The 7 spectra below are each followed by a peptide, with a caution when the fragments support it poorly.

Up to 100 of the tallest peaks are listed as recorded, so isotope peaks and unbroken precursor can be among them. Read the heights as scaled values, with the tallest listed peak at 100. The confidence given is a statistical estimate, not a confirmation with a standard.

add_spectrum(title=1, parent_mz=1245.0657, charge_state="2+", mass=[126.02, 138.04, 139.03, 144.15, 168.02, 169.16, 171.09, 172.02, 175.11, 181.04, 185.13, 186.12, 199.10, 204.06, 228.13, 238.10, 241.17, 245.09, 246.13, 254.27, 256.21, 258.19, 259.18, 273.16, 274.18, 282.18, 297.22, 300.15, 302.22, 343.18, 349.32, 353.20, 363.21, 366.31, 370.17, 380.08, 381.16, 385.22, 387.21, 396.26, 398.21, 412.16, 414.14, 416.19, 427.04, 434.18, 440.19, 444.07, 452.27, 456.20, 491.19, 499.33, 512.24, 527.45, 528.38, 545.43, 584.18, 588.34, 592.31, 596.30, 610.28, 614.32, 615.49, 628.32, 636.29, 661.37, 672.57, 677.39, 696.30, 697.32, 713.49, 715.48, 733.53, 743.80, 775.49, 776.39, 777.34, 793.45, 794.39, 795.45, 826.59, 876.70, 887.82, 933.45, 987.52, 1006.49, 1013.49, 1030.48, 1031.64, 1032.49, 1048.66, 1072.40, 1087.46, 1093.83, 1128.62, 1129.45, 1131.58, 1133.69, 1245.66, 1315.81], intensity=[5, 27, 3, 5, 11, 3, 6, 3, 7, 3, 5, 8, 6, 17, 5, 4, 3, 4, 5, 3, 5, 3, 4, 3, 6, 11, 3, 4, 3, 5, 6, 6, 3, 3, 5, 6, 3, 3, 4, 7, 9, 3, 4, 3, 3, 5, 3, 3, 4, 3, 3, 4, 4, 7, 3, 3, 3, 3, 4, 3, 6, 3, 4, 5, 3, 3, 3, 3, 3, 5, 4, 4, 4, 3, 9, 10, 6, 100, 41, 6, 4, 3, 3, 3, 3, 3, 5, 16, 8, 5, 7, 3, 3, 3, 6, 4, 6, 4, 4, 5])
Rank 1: unknown

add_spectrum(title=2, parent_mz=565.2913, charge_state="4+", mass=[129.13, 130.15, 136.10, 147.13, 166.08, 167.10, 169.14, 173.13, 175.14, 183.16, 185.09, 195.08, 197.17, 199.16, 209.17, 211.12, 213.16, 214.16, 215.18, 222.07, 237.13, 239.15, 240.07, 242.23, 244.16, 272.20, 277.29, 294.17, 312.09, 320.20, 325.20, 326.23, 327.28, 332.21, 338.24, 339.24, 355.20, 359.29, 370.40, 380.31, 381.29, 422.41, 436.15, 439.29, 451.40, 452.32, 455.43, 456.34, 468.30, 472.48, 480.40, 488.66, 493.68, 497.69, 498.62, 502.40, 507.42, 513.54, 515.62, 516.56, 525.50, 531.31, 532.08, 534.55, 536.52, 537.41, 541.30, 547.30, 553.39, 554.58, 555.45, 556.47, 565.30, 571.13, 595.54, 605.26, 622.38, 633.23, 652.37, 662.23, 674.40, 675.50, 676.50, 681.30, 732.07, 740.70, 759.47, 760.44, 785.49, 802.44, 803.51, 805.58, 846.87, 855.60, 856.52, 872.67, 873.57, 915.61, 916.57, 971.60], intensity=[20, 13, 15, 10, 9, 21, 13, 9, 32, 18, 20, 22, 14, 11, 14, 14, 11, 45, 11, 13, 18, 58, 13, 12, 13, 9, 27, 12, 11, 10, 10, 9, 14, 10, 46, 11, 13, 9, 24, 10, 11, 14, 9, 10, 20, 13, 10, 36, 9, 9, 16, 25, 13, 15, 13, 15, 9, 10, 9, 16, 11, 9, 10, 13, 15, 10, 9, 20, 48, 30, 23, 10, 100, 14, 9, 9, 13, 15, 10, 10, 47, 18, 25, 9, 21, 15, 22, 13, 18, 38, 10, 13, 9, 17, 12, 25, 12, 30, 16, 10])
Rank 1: THVLTEQSGVHVLHS[Phospho]PPAIR (99%)
Monoisotopic mass: 2257.1369 Da
Mass error: -0.3 ppm
Backbone bonds with an ion: 8 of 19
Residues whose order the peaks leave open: T1-H2, T5-E6, Q7-S15, A18-I19
Peak labels: y1 175.14 | y3 359.29 | y4 456.34 | y5 553.39 | y18(3+) 674.40 | b2 239.15 | b3 338.24 | b4 451.40 | b6 681.30 | y4-NH3 439.29 | y6-H3PO4 622.38 | y7-H3PO4 759.47 | y9-H3PO4 971.60 | b3-H2O 320.20 | a2 211.12 | y7-H3PO4 M+1 760.44

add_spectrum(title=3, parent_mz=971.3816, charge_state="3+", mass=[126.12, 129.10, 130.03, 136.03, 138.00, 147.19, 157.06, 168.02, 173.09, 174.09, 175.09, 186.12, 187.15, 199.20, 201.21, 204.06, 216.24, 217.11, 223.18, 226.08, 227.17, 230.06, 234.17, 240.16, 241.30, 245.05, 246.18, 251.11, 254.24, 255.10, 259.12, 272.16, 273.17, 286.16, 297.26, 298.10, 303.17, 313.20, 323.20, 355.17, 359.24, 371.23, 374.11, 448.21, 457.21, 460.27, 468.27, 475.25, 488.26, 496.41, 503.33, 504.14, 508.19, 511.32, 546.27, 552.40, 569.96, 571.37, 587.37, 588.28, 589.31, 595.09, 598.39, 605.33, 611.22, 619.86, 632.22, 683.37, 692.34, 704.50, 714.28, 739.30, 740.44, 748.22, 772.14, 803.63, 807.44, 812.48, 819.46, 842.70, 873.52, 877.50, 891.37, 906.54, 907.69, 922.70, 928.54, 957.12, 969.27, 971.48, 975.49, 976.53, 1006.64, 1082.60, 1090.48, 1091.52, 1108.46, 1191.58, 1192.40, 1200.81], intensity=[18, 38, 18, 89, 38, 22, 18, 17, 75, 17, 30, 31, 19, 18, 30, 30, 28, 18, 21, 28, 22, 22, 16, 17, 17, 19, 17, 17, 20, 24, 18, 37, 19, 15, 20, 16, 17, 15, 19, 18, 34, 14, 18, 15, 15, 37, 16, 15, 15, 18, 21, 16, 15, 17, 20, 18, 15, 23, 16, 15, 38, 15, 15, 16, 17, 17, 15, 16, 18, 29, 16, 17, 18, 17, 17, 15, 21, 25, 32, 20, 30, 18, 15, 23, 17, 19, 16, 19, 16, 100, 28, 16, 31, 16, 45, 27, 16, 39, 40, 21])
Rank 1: not identified

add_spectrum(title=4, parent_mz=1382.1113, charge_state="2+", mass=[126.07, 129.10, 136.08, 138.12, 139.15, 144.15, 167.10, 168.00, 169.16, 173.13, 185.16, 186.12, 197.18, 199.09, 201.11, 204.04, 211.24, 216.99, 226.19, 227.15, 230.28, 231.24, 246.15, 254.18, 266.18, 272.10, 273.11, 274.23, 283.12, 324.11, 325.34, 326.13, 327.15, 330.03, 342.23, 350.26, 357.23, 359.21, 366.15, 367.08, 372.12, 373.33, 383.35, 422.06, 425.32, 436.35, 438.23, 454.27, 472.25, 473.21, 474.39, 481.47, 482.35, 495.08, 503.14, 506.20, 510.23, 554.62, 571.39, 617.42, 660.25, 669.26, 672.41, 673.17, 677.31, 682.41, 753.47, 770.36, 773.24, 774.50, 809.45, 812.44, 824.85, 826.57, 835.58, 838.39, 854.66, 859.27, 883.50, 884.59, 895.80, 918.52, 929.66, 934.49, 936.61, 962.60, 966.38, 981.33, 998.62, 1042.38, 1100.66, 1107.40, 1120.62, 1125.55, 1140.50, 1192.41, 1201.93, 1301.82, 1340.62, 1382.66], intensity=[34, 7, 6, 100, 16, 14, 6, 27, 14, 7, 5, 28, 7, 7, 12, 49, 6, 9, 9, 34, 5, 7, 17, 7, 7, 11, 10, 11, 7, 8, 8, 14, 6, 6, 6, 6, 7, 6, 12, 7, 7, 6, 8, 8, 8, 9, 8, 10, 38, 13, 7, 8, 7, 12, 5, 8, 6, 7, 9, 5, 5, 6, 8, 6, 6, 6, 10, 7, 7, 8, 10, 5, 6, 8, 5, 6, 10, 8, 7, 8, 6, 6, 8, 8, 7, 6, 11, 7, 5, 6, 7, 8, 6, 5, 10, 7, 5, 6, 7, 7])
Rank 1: unassigned

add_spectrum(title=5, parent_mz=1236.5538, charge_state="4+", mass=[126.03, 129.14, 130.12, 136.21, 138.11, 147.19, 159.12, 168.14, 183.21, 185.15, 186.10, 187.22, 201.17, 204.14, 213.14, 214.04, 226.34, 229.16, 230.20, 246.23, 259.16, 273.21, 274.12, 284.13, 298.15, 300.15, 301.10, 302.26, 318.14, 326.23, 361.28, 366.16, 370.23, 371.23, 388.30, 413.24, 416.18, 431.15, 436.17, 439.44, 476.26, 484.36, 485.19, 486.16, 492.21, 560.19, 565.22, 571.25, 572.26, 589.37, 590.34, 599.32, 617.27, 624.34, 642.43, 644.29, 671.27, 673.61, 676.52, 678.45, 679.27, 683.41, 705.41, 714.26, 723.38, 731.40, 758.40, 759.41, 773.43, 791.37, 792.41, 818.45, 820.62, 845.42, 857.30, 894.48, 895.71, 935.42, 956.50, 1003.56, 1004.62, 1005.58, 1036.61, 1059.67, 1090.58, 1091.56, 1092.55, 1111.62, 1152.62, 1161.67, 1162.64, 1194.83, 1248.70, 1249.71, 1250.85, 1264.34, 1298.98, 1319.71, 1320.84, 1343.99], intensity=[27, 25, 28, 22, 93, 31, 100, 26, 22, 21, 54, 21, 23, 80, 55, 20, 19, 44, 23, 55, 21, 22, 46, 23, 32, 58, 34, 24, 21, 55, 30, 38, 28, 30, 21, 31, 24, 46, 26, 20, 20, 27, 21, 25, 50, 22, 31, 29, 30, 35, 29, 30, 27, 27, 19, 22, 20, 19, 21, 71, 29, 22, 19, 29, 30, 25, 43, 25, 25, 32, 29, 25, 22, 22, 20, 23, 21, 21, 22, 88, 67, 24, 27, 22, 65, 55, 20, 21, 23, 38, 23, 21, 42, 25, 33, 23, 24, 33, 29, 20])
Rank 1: unidentified

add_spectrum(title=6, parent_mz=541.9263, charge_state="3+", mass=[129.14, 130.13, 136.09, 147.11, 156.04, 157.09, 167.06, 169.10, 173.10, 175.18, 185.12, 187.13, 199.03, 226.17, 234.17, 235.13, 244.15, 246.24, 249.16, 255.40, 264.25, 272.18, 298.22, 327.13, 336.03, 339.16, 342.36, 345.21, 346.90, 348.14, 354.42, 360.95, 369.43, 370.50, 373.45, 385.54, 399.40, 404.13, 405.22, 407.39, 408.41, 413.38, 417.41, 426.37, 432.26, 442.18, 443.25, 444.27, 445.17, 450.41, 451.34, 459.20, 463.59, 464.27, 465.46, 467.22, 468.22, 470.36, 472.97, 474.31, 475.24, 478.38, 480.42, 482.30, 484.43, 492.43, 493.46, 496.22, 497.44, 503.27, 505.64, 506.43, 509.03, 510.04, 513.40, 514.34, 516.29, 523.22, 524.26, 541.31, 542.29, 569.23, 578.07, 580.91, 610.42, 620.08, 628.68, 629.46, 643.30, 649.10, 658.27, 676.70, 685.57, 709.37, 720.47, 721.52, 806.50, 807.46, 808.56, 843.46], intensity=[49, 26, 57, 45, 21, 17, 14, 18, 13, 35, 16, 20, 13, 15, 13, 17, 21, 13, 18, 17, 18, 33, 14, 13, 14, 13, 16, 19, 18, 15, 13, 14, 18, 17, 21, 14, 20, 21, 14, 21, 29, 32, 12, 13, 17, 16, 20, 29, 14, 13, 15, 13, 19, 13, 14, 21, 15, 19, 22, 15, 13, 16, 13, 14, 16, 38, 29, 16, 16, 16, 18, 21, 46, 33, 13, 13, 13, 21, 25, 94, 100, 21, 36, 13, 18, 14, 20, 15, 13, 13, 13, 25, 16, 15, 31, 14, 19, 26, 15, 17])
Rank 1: SS[Phospho]GGTPLHSPLHTPR (60%); alternatively S[Phospho]SGGTPLHSPLHTPR (35%)
Positional isomers that this scan does not fully resolve.
Peak labels for the first candidate: y1 175.18 | y2 272.18 | y6 720.47 | y7 807.46 | y8(2+) 472.97 | y10(2+) 578.07 | y11(2+) 628.68 | y13(2+) 685.57 | a5 442.18 | y6 M+1 721.52 | y7 M+1 808.56

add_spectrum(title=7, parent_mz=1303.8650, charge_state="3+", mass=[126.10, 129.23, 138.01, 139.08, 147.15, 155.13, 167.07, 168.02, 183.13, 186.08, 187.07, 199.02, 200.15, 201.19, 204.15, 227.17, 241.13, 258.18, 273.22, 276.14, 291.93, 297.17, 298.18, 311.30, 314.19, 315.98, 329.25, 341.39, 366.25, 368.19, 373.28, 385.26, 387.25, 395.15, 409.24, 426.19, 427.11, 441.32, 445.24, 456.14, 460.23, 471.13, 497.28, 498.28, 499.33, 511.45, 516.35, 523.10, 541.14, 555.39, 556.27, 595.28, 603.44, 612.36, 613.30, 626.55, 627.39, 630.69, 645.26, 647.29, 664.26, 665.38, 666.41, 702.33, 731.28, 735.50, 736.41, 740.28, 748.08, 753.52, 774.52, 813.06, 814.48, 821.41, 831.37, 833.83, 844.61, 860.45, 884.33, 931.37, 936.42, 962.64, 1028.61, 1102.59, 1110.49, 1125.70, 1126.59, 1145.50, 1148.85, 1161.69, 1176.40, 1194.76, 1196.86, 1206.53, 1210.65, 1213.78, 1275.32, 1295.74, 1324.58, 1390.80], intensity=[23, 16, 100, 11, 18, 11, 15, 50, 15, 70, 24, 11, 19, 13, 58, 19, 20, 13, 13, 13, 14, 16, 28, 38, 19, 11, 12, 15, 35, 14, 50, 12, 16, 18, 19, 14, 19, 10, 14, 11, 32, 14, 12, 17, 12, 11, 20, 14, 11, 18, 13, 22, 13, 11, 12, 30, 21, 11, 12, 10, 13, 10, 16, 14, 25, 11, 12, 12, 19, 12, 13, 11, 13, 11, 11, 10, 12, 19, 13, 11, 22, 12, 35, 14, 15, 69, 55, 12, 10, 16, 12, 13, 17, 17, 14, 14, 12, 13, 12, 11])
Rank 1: no reliable match

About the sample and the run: Sample species: Mus musculus. Data were collected on Orbitrap Fusion Lumos. Fragment tolerance: 0.5 m/z.